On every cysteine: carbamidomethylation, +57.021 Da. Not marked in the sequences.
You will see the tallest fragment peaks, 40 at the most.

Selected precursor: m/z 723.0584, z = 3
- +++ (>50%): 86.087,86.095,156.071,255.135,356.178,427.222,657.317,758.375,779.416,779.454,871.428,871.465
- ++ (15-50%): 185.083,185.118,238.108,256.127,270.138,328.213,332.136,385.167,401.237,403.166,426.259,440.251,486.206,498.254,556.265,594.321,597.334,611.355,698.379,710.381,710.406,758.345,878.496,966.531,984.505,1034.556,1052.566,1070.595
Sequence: IALQNAVSVSSLLLTTEATVH
How sure: probable
Calculated mass: 2166.1896 Da; Mass error: -16.7 ppm; Explained intensity: 43%; Cleavage: one end was not made by the enzyme; Residues the ladder does not order: I1-A6, S8-S11, A18-H21
Peak labels:
* 427.222 = y4
* 556.265 = y5
* 657.317 = y6
* 758.375 = y7
* 871.465 = y8
* 611.355 = b6
* 710.406 = b7
* 1070.595 = b11
* 594.321 = b6-NH3
* 779.454 = b8-H2O
* 878.496 = b9-H2O
* 966.531 = b10-NH3
* 1052.566 = b11-H2O
* 401.237 = internal-SSLL
* 86.095 = imm(L/I)

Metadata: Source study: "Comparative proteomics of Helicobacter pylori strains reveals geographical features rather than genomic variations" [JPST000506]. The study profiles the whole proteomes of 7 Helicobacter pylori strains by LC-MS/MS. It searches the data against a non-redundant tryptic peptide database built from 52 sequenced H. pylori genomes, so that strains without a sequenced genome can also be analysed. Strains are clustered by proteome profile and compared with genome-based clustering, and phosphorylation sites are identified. Protein digestion was performed with trypsin.